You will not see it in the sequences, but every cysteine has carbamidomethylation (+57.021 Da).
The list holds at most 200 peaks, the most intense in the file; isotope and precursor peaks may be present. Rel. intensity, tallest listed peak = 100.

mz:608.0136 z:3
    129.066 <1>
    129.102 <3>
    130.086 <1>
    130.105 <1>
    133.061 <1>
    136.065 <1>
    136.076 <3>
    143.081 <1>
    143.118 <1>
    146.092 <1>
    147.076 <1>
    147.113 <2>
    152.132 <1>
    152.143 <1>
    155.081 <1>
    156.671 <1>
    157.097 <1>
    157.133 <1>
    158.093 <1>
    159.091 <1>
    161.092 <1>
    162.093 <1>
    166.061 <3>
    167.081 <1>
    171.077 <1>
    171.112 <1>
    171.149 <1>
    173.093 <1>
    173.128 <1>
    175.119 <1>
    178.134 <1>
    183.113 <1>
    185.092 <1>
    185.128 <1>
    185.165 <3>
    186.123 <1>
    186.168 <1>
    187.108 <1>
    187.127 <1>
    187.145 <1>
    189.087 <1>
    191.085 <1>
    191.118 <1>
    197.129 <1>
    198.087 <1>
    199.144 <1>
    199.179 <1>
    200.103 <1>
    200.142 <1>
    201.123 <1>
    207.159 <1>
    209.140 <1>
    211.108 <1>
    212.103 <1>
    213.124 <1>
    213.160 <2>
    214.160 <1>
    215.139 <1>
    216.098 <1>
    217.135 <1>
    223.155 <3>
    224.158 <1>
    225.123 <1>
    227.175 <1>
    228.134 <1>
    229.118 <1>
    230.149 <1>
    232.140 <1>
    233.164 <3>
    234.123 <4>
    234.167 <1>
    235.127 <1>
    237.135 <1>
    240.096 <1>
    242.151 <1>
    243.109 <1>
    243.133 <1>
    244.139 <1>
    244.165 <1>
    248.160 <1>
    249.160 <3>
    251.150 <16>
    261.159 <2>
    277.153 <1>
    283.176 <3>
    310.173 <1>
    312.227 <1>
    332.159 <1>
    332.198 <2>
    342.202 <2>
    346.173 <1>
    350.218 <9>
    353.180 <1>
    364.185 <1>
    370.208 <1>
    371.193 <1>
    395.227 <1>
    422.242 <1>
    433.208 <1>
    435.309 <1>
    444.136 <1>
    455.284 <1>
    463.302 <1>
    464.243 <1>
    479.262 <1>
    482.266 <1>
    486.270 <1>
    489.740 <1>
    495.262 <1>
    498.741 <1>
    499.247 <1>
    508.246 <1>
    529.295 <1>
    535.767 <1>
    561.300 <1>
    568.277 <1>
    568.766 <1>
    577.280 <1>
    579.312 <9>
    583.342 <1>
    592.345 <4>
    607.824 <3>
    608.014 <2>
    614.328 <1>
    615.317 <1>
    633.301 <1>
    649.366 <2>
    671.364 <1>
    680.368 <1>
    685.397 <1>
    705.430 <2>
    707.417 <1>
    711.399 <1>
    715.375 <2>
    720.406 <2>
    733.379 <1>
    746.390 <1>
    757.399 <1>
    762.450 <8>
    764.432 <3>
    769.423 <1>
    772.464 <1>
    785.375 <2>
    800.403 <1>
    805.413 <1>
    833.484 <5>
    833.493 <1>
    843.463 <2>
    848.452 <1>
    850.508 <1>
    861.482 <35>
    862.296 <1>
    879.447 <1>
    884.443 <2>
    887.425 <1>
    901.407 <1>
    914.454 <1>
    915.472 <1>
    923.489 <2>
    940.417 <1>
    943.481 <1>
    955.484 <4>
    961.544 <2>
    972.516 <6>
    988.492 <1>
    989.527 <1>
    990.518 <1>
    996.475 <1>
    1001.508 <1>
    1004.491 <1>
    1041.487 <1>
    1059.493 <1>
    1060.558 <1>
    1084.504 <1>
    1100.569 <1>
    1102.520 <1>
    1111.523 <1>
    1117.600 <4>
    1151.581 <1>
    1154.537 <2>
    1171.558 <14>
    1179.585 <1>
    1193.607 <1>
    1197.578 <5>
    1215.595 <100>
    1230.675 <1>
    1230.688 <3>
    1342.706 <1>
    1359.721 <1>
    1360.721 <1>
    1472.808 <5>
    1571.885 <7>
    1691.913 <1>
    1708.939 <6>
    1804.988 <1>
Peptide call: LHVIELGAQPGKPSFTK, 0.99
Modified residues: none | Mass error: +2.2 ppm | Matched intensity: 45% | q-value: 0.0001 | Order taken from the database: G11-K12
Peak annotations: int. GA at 129.066, y_1-18 at 129.102, y_1-17 at 130.086, y_1-18 M+1 at 130.105, int. LG-28 at 143.118, y_1 at 147.113, int. PG at 155.081, int. PS-28 at 157.097, int. PS-18 at 167.081, int. LG at 171.112, int. PS at 185.092, int. VI-28 at 185.165, int. GK at 186.123, int. VI-28 M+1 at 186.168, int. GK M+1 at 187.127, int. AQ at 200.103, int. HV-28 at 209.140, int. VI at 213.160, int. IE-28 at 215.139, a_2 at 223.155, a_2 M+1 at 224.158, int. IE-18 at 225.123, y_2-18 at 230.149, int. HV at 237.135, int. LGA at 242.151, int. IE at 243.133, int. IE M+1 at 244.139, y_2 at 248.160, b_2 at 251.150, int. PGK at 283.176, int. PSF at 332.159, int. VIE at 342.202, b_3 at 350.218, int. LGAQ at 370.208, int. ELGA at 371.193, y_3 at 395.227, y_8-18^2 at 422.242, int. PSFT at 433.208, a_4 at 435.309, int. VIEL at 455.284, b_4 at 463.302, int. HVIE at 479.262, y_4 at 482.266, y_9-18^2 at 486.270, y_5-18 at 561.300, y_5 at 579.312, b_5 at 592.345, precursor^3 at 608.014, int. PGKPSF at 614.328, y_13-18^2 at 671.364, y_13^2 at 680.368, b_6 at 705.430, b_7 at 762.450, y_7 at 764.432, b_8 at 833.484, y_8 at 861.482, b_9 at 961.544, y_9-17 at 972.516, y_11-17 at 1100.569, y_11 at 1117.600, y_12 at 1230.688, y_13-17 at 1342.706, y_13 at 1359.721, y_13 M+1 at 1360.721, y_14 at 1472.808, y_15 at 1571.885, y_16-17 at 1691.913, y_16 at 1708.939

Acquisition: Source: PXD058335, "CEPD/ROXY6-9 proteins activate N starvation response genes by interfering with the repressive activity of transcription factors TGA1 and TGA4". The sample material stems from Arabidopsis thaliana. Sample details: strain: Col-0; material: root; treatment: biotin 150 µM, 1 h; extract: streptavidin pull-down of biotinylated proteins. enzyme=trypsin. Source instrument: Q Exactive HF. Peaks come from MaxQuant's processed lists, in which most multiply charged fragments are given as 1+.